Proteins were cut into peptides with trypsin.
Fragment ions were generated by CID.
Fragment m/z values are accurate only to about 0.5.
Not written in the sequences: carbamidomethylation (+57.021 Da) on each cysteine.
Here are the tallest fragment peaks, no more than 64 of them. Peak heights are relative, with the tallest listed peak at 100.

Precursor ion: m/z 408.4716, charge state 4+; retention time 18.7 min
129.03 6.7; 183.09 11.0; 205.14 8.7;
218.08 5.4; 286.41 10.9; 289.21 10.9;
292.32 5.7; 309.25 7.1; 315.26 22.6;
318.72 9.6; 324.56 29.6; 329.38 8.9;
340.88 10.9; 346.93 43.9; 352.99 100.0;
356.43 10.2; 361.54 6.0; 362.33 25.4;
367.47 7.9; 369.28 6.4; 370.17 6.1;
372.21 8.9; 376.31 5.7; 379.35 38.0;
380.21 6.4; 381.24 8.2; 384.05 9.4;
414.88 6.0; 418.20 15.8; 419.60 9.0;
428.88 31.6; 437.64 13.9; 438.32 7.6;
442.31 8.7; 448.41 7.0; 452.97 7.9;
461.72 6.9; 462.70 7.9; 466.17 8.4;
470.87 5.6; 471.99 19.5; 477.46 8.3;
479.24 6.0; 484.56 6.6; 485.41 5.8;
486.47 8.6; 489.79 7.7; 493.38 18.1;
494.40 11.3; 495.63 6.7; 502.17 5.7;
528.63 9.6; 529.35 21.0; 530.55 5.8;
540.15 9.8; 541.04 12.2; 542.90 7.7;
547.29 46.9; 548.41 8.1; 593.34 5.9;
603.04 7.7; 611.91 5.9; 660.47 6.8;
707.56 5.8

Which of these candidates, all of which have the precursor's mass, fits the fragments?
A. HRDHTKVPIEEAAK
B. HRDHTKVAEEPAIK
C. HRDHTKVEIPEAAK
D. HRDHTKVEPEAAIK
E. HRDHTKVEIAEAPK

A, HRDHTKVPIEEAAK. Match counts for b and y ions: 20 for A, 11 for B, 18 for C, 13 for D and 13 for E.

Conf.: very strong, 99%
What each peak is: b3++ (205.14); y2 (218.08); y3 (289.21); y7++ (379.35); a3 (381.24); y4 (418.20); y8++ (428.88); b7++ (437.64); b8-H2O++ (477.46); b8++ (486.47); y5-H2O or b4-NH3 (529.35); b9++ (542.90); y5 (547.29); y5 isotope (548.41); y11++ (611.91); b12++ (707.56)